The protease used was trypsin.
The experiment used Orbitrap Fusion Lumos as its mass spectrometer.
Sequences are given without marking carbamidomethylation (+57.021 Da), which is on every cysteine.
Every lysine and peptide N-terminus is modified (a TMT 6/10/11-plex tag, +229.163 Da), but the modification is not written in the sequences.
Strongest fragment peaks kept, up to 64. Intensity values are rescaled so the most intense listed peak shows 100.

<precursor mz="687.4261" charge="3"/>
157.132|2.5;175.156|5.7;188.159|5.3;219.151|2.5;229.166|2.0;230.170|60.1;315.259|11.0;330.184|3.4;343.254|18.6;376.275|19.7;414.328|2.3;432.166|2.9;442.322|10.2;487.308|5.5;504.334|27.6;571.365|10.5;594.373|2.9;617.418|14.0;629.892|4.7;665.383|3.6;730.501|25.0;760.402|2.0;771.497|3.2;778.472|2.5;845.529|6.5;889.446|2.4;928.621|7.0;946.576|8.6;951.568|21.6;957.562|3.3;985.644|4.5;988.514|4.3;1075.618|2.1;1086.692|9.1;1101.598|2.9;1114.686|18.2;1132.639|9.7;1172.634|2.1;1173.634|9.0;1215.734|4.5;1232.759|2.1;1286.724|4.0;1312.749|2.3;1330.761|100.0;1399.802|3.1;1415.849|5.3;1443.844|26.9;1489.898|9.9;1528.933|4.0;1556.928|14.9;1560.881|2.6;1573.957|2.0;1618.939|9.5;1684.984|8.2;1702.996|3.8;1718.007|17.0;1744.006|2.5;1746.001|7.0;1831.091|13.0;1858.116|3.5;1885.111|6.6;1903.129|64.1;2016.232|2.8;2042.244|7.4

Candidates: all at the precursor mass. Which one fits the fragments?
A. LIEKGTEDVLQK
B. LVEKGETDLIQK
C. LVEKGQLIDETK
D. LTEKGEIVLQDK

Final answer: B, LVEKGETDLIQK.

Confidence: 99%
Identified fragments:
- 230.17: whole tag
- 315.26: a1
- 343.25: b1
- 376.28: y1
- 414.33: a2
- 442.32: b2
- 487.31: y2-NH3
- 504.33: y2
- 571.37: b3
- 617.42: y3
- 730.50: y4
- 845.53: y5
- 928.62: b4
- 946.58: y6
- 985.64: b5
- 1075.62: y7
- 1086.69: a6
- 1114.69: b6
- 1132.64: y8
- 1215.73: b7
- 1312.75: b8-H2O
- 1330.76: b8
- 1415.85: a9
- 1443.84: b9
- 1489.90: y9
- 1528.93: a10
- 1556.93: b10
- 1618.94: y10
- 1684.98: b11
- 1718.01: y11